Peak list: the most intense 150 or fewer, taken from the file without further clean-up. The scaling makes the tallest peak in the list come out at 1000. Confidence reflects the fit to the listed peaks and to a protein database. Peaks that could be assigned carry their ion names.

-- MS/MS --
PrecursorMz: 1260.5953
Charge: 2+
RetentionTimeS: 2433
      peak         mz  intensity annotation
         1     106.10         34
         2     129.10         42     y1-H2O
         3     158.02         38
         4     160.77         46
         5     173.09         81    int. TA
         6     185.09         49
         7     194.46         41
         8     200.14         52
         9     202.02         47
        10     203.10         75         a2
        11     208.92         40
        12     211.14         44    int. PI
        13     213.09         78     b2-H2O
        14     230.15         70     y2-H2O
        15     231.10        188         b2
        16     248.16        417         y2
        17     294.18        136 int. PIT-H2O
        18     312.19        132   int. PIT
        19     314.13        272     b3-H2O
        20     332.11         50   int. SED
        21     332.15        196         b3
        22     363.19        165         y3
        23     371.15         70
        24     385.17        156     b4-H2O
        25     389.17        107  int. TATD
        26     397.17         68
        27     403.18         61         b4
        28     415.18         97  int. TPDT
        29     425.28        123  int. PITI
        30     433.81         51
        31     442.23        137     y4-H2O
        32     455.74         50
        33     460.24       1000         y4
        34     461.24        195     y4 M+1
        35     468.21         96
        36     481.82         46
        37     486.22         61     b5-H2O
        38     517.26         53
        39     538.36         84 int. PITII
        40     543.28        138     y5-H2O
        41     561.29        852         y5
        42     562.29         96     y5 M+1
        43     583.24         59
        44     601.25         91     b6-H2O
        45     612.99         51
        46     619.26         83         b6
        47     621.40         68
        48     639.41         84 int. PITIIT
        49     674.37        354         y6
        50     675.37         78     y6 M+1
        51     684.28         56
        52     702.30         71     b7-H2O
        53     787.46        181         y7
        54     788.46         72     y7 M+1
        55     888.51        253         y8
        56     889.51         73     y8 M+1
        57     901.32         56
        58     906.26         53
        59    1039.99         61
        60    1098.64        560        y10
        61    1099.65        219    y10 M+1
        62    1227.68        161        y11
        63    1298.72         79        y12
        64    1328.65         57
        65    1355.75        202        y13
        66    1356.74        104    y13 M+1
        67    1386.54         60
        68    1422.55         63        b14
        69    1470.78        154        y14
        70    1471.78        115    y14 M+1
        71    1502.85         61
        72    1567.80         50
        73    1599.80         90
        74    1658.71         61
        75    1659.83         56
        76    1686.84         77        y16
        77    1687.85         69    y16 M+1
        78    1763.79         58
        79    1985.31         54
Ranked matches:
- TETATDTNSEDGAEPITIITPDTK (99%)
Modified residues: none
Chemical formula: C104H170N26O46
Precursor error: -0.1 ppm
Intensity explained: 83%
Backbone bonds with an ion: 17 of 23
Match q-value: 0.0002
Measured neutral mass: 2519.176 Da
Cleavage: one end was not made by the enzyme
Residues whose order the peaks leave open: T1-E2, T5-D6, T7-N8, S9-E10, P15-I16, T23-K24

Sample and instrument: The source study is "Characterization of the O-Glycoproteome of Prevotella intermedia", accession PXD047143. Source organism: Prevotella intermedia ATCC 25611 = DSM 20706. Experimental condition: strain: ATCC 25611. Cleavage enzyme: trypsin. Data were collected on Orbitrap Fusion Lumos.